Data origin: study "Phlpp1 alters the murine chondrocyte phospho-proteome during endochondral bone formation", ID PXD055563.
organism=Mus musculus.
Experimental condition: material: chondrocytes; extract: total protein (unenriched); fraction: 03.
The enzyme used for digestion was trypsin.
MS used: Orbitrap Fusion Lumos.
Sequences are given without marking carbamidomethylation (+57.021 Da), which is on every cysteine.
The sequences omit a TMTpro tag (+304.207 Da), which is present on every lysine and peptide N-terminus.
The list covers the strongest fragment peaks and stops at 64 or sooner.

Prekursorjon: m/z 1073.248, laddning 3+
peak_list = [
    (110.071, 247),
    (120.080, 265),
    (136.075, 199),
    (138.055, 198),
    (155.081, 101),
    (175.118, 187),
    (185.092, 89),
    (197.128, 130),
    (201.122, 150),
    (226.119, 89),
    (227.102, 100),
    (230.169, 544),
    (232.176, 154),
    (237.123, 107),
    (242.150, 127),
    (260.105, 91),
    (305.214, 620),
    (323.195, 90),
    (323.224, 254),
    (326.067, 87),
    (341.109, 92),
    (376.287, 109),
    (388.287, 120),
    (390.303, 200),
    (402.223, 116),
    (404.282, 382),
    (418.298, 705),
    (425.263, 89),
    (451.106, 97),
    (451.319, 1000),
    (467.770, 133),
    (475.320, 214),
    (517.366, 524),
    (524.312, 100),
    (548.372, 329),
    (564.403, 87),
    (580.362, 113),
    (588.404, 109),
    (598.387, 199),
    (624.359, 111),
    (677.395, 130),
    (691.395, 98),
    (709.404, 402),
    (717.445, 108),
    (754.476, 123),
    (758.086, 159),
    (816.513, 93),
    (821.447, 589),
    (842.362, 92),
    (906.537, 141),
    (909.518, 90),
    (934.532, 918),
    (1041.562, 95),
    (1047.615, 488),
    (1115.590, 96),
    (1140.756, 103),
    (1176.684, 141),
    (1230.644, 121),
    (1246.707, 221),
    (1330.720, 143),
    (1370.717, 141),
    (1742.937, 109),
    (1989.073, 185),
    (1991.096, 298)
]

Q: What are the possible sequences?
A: IVCSGLLQASSSNLISGSVMSIEEK
Confidence: very strong, 99%

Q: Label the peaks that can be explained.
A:
y1	451.32
b6	934.53
b1	418.30
whole tag	305.21
b5	821.45
b2	517.37
b7	1047.62
y3	709.40
b9	1246.71
a1	390.30
int IS	201.12
y10	1370.72
a6	906.54
b3	677.40
int LQ	242.15
y2	580.36
y3-H2O	691.40
int VC	260.11
y5	909.52

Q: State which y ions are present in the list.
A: y1, y2, y3, y5 and y10.

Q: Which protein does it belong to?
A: Prenylcysteine oxidase 1 (Pcyox1, Q9CQF9), residues 256 to 280.